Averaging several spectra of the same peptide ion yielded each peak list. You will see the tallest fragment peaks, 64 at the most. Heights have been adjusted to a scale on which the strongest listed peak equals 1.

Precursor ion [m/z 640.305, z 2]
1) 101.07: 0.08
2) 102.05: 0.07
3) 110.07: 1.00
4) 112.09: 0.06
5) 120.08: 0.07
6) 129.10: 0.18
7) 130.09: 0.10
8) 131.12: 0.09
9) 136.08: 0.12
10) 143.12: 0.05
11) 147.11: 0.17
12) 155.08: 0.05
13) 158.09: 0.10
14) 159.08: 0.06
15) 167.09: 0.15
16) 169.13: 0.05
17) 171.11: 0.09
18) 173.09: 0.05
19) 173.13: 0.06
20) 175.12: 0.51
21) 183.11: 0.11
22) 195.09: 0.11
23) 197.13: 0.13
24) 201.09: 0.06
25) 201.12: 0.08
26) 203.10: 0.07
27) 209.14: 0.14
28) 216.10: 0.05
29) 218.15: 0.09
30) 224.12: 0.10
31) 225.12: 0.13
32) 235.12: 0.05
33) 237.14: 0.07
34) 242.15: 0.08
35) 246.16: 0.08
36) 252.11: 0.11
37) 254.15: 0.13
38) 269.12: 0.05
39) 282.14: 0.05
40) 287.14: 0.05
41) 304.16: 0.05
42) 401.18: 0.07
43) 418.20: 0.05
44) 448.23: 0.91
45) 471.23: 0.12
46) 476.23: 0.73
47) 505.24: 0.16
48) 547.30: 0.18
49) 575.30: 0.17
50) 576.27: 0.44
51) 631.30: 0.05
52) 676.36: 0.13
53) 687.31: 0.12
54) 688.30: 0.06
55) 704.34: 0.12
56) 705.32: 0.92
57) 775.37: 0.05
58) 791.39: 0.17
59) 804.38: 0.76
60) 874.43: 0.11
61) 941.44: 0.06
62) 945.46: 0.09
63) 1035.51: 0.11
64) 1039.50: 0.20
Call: Q[Gln->pyro-Glu]LGGHVEASNER
Probability correct: 0.99
Formula: C52H82N18O20; Calculated mass: 1278.5953 Da; Intensity explained: 76%; Cleavages seen: 10 of 11; Taxon: Escherichia coli; Residues whose order the peaks leave open: Q1-L2
Assigned peaks: {"imm E": 102.05, "imm H": 110.07, "imm R-NH3": 112.09, "internal-LG-CO": 143.12, "y1-NH3": 158.09, "internal-AS": 159.08, "internal-GH-CO": 167.09, "internal-LG": 171.11, "internal-EA-CO": 173.09, "y1": 175.12, "internal-GH": 195.09, "a2": 197.13, "internal-EA": 201.09, "internal-HV-CO": 209.14, "b2": 225.12, "internal-HV": 237.14, "internal-GGH": 252.11, "a3": 254.15, "b3": 282.14, "y2-NH3": 287.14, "y2": 304.16, "y3-NH3": 401.18, "y3": 418.20, "a5": 448.23, "y8 2+": 471.23, "b5": 476.23, "y4": 505.24, "a6": 547.30, "b6": 575.30, "y5": 576.27, "precursor-H2O 2+": 631.30, "b7-NH3": 687.31, "b7-NH3 isotope": 688.30, "b7": 704.34, "y6": 705.32, "b8": 775.37, "y7": 804.38, "y8": 941.44}

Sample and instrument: The sample originates from Escherichia coli. The method of fragmentation was HCD.